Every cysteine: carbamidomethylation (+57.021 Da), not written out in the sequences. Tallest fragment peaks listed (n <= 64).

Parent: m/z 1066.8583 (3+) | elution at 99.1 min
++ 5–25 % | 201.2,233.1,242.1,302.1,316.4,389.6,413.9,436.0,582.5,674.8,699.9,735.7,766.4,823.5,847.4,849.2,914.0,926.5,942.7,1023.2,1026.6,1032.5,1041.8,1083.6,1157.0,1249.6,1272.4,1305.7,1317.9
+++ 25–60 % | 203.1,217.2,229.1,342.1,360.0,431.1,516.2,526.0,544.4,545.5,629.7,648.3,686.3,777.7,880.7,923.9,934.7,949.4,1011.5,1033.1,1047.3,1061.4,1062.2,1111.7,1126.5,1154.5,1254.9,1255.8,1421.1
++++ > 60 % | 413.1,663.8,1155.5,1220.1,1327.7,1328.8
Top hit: EVMALFAEGGLRPLPYQPFAADETSDAFR - 90%
Modifications: none
Molecular formula: C145H216N36O44S
Calculated monoisotopic mass: 3197.5492 Da
Mass error: +1.2 ppm
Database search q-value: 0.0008
Residues whose order the peaks leave open: E1-V2, A7-E8, G10-P13, L14-Q17, P18-A20, A21-R29
Fragment assignments: a2 201.2, b2 229.1, b3-H2O 342.1, b3 360.0, b4-H2O or y7++ 413.1, b4 431.1, b5 544.4, y12++ 663.8, b13++ 686.3, y9 1011.5, y20++ 1126.5, y21++ 1154.5, y23++ 1254.9

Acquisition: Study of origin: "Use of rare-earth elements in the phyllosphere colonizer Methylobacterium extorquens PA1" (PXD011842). The sample is from Methylorubrum extorquens PA1. Recorded for this sample: strain: PA1; material: bacterial cells. Enzyme: trypsin. Fragmentation: HCD; instrument: Orbitrap Fusion. MS2 resolution: low (0.5 m/z tolerance).